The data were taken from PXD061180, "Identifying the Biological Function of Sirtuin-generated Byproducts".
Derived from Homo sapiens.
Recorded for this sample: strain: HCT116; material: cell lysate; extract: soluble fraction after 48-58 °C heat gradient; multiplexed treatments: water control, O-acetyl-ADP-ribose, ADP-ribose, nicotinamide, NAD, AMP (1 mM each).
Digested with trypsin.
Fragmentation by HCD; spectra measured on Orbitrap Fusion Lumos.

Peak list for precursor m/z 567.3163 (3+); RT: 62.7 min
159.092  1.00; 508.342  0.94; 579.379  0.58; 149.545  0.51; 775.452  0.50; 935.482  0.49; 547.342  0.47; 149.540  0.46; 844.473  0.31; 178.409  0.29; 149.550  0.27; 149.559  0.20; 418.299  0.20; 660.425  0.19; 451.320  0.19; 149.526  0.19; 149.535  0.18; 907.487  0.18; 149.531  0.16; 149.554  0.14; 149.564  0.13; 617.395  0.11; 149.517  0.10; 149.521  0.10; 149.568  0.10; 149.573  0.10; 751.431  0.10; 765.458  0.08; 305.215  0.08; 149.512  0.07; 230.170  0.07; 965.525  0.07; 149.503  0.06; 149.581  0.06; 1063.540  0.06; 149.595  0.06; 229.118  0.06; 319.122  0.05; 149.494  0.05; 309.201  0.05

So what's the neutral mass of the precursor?
1698.927 Da, obtained as 3 × (m/z − 1.00728).

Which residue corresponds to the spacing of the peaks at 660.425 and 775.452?
The interval measures 115.027 and matches aspartate (D), residue mass 115.027.

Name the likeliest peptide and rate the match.
(tmtpro)-LELDC(cam)WAGK(tmtpro)
P(correct): 99%

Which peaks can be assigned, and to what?
159.092 is Imm-W | 508.342 is y2 | 579.379 is y3 | 775.452 is b4 | 935.482 is b5 | 547.342 is b2 | 418.299 is b1 | 660.425 is b3 | 451.320 is y1 | 907.487 is a5 | 765.458 is y4 | 305.215 is cleaved tag | 229.118 is internal-LD

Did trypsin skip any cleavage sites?
Missed cleavages: none.

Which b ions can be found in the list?
b1, b2, b3, b4 and b5.

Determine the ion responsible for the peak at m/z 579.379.
The m/z 579.379 peak is y3, meaning the last 3 residues (AGK), charge 1+.

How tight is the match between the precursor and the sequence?
Error +0.6 ppm vs. calculated m/z 567.3160.